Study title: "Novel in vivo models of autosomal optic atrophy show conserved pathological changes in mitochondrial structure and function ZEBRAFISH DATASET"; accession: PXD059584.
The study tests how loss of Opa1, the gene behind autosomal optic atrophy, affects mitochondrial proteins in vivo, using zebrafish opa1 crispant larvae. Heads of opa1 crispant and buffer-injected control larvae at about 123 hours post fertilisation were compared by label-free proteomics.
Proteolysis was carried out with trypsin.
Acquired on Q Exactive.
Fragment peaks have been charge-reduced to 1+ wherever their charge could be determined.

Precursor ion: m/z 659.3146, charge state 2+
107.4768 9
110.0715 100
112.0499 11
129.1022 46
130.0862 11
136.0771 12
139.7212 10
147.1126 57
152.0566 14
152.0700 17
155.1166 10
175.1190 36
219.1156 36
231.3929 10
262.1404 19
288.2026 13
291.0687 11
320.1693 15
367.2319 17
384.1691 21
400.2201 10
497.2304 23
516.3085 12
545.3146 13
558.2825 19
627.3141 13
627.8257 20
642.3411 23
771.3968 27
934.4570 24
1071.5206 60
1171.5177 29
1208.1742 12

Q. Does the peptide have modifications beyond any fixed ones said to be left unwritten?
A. Yes, specifically oxidation on M1.

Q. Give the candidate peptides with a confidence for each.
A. M[Oxidation]VHYLTSHADK
Confidence in the match: confident, 99%
Competing matches: -

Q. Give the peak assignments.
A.
110.0715 imm(H)
129.1022 y(1)-H2O
130.0862 y(1)-NH3
136.0771 imm(Y)
147.1126 y(1)
219.1156 a(2)
262.1404 y(2)
320.1693 b(3)-CH4SO
384.1691 b(3)
627.3141 precursor-CH4SO²⁺
771.3968 y(7)
934.4570 y(8)
1071.5206 y(9)
1171.5177 b(10)

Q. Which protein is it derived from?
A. PAT complex subunit CCDC47 (ccdc47, Q66I12), residues 320 to 330.

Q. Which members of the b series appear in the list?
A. b3 and b10.